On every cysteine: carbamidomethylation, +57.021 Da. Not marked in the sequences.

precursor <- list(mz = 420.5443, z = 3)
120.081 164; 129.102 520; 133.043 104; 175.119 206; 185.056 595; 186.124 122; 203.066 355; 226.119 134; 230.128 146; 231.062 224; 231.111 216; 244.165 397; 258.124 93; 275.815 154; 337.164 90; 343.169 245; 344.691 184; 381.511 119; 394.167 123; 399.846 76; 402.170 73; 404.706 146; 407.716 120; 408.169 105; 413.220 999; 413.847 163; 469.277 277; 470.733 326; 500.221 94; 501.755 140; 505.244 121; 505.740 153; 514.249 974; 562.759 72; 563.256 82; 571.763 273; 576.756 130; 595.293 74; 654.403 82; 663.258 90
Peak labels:
ion	m/z
y2 +PK	244.165
y4 +PQ	469.277
y7^2+ +CGK	407.716
b6	663.258
y1-18	129.102
b2-18	258.124
b9-17^2+	500.221
Imm-F	120.081
Imm-C(cam)	133.043
Call: QFST[Dehydrated]CGKPQPK (toss-up, 45%); or QFS[Dehydrated]TCGKPQPK (long shot, 35%)

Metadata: The material is from Dicentrarchus labrax. Sample details: material: blood serum. Proteins were digested with trypsin. MS instrument: Orbitrap Exploris 480.